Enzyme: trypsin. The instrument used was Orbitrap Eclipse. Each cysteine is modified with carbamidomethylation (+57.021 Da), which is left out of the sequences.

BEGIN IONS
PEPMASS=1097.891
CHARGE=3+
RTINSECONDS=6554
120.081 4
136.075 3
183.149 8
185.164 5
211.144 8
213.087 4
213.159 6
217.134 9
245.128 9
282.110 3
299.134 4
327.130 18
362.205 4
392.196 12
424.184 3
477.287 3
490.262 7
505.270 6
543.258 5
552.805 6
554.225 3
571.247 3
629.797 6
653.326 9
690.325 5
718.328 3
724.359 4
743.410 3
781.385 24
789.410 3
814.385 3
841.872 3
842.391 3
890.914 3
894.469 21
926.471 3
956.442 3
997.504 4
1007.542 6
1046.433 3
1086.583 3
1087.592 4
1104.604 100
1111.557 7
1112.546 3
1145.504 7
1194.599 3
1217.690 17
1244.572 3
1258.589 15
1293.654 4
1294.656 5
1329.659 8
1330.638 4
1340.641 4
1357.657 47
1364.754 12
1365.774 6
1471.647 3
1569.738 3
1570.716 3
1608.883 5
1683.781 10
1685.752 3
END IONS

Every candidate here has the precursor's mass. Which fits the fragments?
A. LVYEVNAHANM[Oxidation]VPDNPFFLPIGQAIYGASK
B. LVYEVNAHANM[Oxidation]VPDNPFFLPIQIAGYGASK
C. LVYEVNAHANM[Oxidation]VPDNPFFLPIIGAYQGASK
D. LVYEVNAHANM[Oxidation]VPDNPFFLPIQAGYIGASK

Choice C, LVYEVNAHANM[Oxidation]VPDNPFFLPIIGAYQGASK.

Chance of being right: 0.99
Fragment annotation: 1104.604 (y11), 1357.657 (b12), 781.385 (y8), 894.469 (y9), 327.130 (int. PDN), 1217.690 (y12), 1258.589 (b11), 392.196 (int. PFF), 1364.754 (y13), 1683.781 (b15), 245.128 (int. PF), 217.134 (int. PF-28), 653.326 (y6), 211.144 (int. LP), 183.149 (int. LP-28), 1329.659 (a12), 1111.557 (b10), 490.262 (y5), 1007.542 (y10), 213.159 (b2), 552.805 (y11^2+), 629.797 (b11^2+), 505.270 (b4), 1608.883 (y15), 185.164 (a2), 1294.656 (b12-64 isotope), 1293.654 (b12-64), 724.359 (y7), 362.205 (y4), 213.087 (int. PD), 1340.641 (b12-17), 120.081 (imm(F)), 997.504 (b9), 1087.592 (y11-17), 926.471 (b8), 136.075 (imm(Y)), 842.391 (b15^2+), 890.914 (b16^2+), 1569.738 (b14), 1086.583 (y11-18), 789.410 (b7), 1194.599 (b11-64), 571.247 (int. PDNPF), 424.184 (int. PDNP)